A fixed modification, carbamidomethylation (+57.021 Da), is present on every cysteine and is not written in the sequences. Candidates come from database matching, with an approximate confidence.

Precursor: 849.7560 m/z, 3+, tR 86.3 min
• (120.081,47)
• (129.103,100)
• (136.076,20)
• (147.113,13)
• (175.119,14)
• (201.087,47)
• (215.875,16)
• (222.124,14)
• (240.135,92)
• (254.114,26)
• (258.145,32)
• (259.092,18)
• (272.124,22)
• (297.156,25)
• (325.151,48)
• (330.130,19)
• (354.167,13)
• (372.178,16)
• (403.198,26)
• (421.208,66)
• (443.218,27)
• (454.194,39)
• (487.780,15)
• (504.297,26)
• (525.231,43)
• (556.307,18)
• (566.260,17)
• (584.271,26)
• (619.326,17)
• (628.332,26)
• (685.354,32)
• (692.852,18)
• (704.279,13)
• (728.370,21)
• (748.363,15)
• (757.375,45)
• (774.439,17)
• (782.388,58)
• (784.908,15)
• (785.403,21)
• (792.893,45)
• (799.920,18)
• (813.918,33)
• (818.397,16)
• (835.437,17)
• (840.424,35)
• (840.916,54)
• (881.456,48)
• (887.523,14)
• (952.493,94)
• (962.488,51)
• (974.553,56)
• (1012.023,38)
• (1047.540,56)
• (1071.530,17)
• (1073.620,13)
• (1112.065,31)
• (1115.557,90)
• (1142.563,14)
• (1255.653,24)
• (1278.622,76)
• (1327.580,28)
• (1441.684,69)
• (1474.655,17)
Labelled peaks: imm(F) = 120.081, y1-H2O+ = 129.103, y1+ = 147.113, b3+ = 254.114, internal AAE = 272.124, a4+ = 297.156, b4+ = 325.151, internal EEL-H2O = 354.167, internal EEL = 372.178, b5+ = 454.194, y8++ = 487.780, b6+ = 525.231, y6+ = 774.439, y7+ = 887.523, y16++ = 962.488, y8+ = 974.553, y17++ = 1012.023, y18++ = 1047.540, y9+ = 1073.620, y19++ = 1112.065, b13+ = 1327.580, b14+ = 1474.655
Leading candidate: [Gln->pyro-Glu]-QAAAEAVSERDTDFVSLQEELKK
Conf.: 99%
Could also be: none
PTMs: cyclisation to pyroglutamate on the N-terminus
Chemical formula: C109H175N29O41
Monoisotopic mass: 2546.2500 Da
Bonds covered: 11 of 22
Observed mass: 2546.246 Da
Residues the ladder does not order: Q1-A3, S8-D13, Q18-K22
Another precursor seems to contribute: EKYYYAVYDMVVR [z=2] - y1+ = 175.119, b2+ = 258.145, b3+ = 421.208, y4+ = 504.297, b4+ = 584.271, y5+ = 619.326, y6+ = 782.388, y7+ = 881.456, y8+ = 952.493, y9+ = 1115.557, y10+ = 1278.622, y11+ = 1441.684

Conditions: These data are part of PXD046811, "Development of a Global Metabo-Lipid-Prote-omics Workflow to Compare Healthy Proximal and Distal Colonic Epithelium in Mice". The material is from Mus musculus. Conditions of this sample: genotype: wild type; health: healthy. The protease used was trypsin. MS/MS on Q Exactive HF-X, fragmentation by HCD.